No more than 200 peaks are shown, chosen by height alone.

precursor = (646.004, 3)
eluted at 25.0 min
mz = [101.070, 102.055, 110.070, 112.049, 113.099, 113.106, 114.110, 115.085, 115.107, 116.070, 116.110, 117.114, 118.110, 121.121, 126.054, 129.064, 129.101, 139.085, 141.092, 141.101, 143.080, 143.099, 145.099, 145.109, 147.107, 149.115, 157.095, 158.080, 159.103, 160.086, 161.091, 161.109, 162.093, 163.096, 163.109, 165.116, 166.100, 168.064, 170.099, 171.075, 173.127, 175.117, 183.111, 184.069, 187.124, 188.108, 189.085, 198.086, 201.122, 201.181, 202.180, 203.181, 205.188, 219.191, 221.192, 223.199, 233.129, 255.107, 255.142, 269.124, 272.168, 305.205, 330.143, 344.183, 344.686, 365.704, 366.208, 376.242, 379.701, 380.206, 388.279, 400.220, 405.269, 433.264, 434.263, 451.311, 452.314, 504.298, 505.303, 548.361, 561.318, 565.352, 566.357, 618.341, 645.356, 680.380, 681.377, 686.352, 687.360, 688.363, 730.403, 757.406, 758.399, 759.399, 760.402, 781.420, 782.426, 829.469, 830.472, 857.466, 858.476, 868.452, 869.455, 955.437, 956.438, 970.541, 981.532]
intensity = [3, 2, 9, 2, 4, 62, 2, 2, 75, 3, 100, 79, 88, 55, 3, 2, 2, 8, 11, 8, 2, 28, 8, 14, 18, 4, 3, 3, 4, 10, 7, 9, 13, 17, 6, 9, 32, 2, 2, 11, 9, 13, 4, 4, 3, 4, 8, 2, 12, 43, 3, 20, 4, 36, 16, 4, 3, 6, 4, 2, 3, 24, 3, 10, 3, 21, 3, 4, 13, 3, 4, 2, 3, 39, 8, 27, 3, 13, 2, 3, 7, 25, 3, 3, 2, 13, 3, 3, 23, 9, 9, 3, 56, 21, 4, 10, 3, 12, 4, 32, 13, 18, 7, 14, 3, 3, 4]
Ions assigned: 451.31 = y1, 565.35 = y2, 680.38 = y3, 781.42 = y4, 868.45 = y5, 981.53 = y6, 433.26 = b1, 504.30 = b2, 561.32 = b3, 618.34 = b4, 955.44 = b7, 687.36 = b5-H3PO4, 758.40 = b6-H3PO4, 857.47 = b7-H3PO4, 970.54 = b8-H3PO4, 405.27 = a1, 101.07 = imm Q, 305.21 = cleaved tag, 113.11 = reporter, 114.11 = reporter, 115.11 = reporter, 116.11 = reporter, 117.11 = reporter, 118.11 = reporter, 121.12 = reporter, 434.26 = b1 13C, 452.31 = y1 13C, 505.30 = b2 13C, 566.36 = y2 13C, 681.38 = y3 13C, 688.36 = b5-H3PO4 13C, 759.40 = b6-H3PO4 13C, 760.40 = b6-H3PO4 13C2, 782.43 = y4 13C, 858.48 = b7-H3PO4 13C, 869.46 = y5 13C, 956.44 = b7 13C
Best hit: (itraq8)-QAGGS(ph)AVISTDNK(itraq8) (secure)
PTMs: an iTRAQ 8-plex tag on the N-terminus, phosphorylation on S5 and an iTRAQ 8-plex tag on K13; Elemental formula: C64[13C]14H135N22[15N]2O30P; Share of listed intensity explained: 60%; Organism: Drosophila melanogaster; Residues the ladder does not order: S5-V7

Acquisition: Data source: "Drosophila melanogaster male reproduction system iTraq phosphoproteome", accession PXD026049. The sample is from Drosophila melanogaster. Male reproductive systems (testis, accessory gland, ejaculatory duct and bulb) dissected; proteins extracted, digested, iTRAQ-labelled, phosphopeptides enriched with TiO2; LC-MS/MS on Q Exactive HF. Conditions of this sample: material: male reproductive system (testis, accessory gland, ejaculatory duct, ejaculatory bulb); extract: TiO2 phosphopeptide enrichment; mixed conditions: Wolbachia wMel-infected and uninfected males, 3 replicates each. Digested with trypsin. Fragmentation: HCD; instrument: Q Exactive HF.